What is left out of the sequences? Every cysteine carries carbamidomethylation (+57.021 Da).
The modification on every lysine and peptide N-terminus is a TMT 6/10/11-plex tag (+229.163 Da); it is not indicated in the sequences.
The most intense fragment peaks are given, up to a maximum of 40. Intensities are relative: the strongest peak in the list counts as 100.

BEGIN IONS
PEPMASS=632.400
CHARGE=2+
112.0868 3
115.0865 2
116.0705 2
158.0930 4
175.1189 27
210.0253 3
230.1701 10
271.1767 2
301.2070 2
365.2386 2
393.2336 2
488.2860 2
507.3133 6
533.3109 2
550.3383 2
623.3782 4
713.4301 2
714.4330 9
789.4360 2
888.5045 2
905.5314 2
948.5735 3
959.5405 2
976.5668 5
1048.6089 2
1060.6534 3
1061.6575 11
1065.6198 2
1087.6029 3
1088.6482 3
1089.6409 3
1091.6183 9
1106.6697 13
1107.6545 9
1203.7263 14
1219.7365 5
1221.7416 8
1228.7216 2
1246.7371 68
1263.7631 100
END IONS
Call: AVAFNKR (confidence 0.55)
Precursor neutral mass: 1262.785 Da
Labelled peaks: {"imm(R-NH3)": 112.0868, "y1-NH3+": 158.0930, "y1+": 175.1189, "whole tag": 230.1701, "b1+": 301.2070}

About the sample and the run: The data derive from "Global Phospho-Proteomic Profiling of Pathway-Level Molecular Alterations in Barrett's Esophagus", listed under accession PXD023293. Taxon: Homo sapiens. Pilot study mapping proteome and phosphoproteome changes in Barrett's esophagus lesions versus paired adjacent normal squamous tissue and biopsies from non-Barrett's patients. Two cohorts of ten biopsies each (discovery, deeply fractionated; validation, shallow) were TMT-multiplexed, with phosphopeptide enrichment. Cleavage enzyme: trypsin. Spectrometer: Q Exactive HF-X. Peaks come from MaxQuant's processed lists, in which most multiply charged fragments are given as 1+.